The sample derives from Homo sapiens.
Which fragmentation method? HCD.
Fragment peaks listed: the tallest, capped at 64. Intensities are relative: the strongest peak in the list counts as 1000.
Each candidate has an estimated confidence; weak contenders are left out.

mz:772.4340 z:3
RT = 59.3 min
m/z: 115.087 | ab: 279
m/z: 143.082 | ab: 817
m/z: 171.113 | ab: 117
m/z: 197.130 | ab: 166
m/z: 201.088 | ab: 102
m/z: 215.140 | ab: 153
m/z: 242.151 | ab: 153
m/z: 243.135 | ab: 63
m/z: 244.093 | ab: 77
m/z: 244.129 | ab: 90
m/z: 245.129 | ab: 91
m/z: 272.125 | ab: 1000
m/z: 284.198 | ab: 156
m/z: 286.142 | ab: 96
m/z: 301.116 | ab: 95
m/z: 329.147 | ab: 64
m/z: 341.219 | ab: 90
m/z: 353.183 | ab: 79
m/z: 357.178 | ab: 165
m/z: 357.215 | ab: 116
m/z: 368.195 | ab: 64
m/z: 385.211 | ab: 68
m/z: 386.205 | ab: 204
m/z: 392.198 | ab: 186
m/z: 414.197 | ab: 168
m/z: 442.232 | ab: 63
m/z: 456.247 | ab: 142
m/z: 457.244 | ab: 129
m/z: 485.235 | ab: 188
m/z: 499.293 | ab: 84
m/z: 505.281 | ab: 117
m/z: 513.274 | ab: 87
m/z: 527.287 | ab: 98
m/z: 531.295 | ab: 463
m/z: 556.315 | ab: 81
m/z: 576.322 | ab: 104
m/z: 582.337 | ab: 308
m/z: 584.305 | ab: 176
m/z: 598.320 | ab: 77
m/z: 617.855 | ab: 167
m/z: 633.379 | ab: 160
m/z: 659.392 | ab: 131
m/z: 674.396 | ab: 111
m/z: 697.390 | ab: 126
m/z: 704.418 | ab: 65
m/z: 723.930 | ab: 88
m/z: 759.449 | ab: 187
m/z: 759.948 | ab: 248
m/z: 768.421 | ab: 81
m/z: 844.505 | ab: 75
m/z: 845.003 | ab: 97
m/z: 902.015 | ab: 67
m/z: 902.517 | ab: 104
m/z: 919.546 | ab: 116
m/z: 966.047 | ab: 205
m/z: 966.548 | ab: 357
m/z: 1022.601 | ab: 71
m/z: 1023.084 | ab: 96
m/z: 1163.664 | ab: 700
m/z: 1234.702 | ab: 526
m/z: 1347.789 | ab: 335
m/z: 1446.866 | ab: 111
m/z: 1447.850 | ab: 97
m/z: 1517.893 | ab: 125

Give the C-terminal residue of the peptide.
K = lysine.

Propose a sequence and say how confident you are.
AAEIGADGIAVIAPFFLKPWTK
Assignment confidence: firm

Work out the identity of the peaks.
m/z 115.087: a2
m/z 143.082: b2
m/z 171.113: int IG
m/z 201.088: int AE
m/z 215.140: int EI-CO
m/z 242.151: int IGA
m/z 243.135: int EI
m/z 244.093: int GAD
m/z 244.129: a3
m/z 245.129: int PF
m/z 272.125: b3
m/z 284.198: int IAV
m/z 286.142: int DGI
m/z 301.116: int GADG
m/z 341.219: int GIAV
m/z 357.178: int IGAD
m/z 357.215: a4
m/z 385.211: b4
m/z 392.198: int PFF
m/z 442.232: b5
m/z 505.281: int PFFL
m/z 513.274: b6
m/z 531.295: y4
m/z 582.337: y9++
m/z 617.855: y10++
m/z 633.379: int PFFLK
m/z 659.392: y5
m/z 674.396: y11++
m/z 723.930: y12++
m/z 759.449: y13++
m/z 759.948: y13++ iso1
m/z 844.505: y15++
m/z 845.003: y15++ iso1
m/z 902.015: y16++
m/z 902.517: y7-NH3
m/z 919.546: y7
m/z 966.047: y18++
m/z 966.548: y18++ iso1
m/z 1022.601: y19++
m/z 1163.664: y9
m/z 1234.702: y10
m/z 1347.789: y11
m/z 1446.866: y12
m/z 1517.893: y13

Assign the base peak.
The signal at m/z 272.125 corresponds to b3, namely the first 3 residues (AAE), charge 1+.

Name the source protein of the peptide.
N-acetylneuraminate lyase (NPL, Q9BXD5), residues 100 to 121.

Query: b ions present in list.
b2, b3, b4, b5 and b6.